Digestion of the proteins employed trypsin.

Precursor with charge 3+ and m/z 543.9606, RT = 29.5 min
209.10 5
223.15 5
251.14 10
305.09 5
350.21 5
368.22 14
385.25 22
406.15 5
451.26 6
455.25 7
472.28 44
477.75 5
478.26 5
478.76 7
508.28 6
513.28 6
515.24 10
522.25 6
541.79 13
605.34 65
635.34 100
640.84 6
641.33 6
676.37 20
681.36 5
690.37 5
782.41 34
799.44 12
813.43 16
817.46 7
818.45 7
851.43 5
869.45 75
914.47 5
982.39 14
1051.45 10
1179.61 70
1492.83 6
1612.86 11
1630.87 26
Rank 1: HLVTPPATHAPFSVR (secure)
Modifications: none; Elemental formula: C75H116N22O19; Precursor mass error: -11.5 ppm; Matched intensity: 54%; Precursor neutral mass: 1628.860 Da; Peptide ends: one end was not made by the enzyme
Peak assignments:
- 223.15: a2
- 350.21: b3
- 451.26: b4
- 477.75: b9^2+
- 508.28: y4
- 513.28: b10^2+
- 541.79: y10^2+
- 605.34: y5
- 635.34: b12^2+
- 640.84: y12^2+
- 676.37: y6
- 681.36: y13-18^2+
- 690.37: y13^2+
- 799.44: b8-18
- 813.43: y7
- 817.46: b8
- 818.45: b8 13C
- 914.47: y8
- 1179.61: y11
- 1492.83: y14